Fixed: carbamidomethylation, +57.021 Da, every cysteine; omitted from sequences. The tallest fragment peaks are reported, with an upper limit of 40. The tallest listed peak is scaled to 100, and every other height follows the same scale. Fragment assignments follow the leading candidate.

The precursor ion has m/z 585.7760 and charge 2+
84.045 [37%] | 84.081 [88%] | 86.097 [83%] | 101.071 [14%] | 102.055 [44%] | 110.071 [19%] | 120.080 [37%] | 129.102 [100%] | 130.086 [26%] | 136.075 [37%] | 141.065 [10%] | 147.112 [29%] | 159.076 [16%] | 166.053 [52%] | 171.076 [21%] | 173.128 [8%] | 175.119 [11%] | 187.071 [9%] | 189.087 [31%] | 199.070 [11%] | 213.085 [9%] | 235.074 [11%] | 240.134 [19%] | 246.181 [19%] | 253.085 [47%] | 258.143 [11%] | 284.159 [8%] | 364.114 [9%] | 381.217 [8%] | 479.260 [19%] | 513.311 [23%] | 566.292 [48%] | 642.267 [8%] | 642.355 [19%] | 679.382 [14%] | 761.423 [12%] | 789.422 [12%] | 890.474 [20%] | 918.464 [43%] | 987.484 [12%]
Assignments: 166.053 -> y1 +M(ox), 253.085 -> y2 +S, 513.311 -> b4, 642.355 -> b5 +E, 789.422 -> b6 +F, 918.464 -> b7 +E, 189.087 -> y2-CH4SO, 235.074 -> y2-H2O, 364.114 -> y3-H2O, 987.484 -> b8-H2O, 761.423 -> a6, 890.474 -> a7, 84.045 -> immonium E-H2O, 84.081 -> immonium K-NH3, 86.097 -> immonium L/I, 102.055 -> immonium E, 120.080 -> immonium F
ID: KRIDEFESM(ox) (0.99)
Elemental formula: C49H79N13O18S
Error: -1.0 ppm
Matched intensity: 55%
Cleavages seen: 5 of 8
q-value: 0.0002
Organism: Mytilus edulis
Measured neutral mass: 1169.537 Da
Stretches of unproven order: K1-D4

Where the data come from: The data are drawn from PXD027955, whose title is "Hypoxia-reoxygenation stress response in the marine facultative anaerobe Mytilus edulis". Sample: Mytilus edulis. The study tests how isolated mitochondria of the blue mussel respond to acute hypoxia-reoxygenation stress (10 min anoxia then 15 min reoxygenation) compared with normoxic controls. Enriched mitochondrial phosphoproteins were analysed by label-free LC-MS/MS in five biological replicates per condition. Sample details: material: digestive gland mitochondria; extract: phosphoprotein enrichment; treatment: normoxic control. Digestion was done with trypsin. The data come from Q Exactive.